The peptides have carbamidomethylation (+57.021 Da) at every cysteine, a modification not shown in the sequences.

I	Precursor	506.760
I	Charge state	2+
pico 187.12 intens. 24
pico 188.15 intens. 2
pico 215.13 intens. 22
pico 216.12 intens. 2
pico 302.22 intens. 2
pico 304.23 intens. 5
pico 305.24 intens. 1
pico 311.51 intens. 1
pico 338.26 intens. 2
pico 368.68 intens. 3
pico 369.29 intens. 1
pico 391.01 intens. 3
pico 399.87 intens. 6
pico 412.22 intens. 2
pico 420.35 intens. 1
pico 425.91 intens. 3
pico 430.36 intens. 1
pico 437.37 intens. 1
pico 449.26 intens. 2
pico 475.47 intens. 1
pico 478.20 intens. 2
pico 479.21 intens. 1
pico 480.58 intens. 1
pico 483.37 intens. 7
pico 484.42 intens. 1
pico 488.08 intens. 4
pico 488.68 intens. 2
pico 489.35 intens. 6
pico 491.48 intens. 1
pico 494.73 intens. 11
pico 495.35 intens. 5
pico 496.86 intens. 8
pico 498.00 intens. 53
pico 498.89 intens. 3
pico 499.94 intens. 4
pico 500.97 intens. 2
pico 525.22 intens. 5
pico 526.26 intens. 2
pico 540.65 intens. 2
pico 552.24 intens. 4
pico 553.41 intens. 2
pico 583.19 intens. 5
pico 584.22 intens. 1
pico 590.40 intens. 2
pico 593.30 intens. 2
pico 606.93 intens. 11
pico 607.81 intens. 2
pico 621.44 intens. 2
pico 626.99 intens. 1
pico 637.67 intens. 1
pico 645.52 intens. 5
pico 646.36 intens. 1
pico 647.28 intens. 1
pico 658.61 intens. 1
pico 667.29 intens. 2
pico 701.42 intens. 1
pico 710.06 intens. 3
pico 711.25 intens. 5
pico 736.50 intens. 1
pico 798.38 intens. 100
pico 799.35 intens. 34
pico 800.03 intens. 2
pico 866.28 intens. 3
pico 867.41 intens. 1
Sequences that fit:
1. TISQYCIK (0.99)
Mods: only the fixed ones
Monoisotopic mass: 1011.5059 Da
Measured neutral mass: 1011.505 Da
Stretches of unproven order: T1-I2, Y5-I7
Marked peaks:
y_6 798.38
parent-H2O++ 498.00
y_6 isotope 799.35
a_2 187.12
b_2 215.13
y_4 583.19
y_5 711.25
b_7 866.28
y_4 isotope 584.22
b_7 isotope 867.41

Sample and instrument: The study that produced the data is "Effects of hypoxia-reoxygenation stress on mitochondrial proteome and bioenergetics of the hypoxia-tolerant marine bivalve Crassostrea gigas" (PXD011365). Sampled organism(s): Magallana gigas. Cleavage enzyme: trypsin. Fragment masses are of low resolution, good to about 0.5 m/z.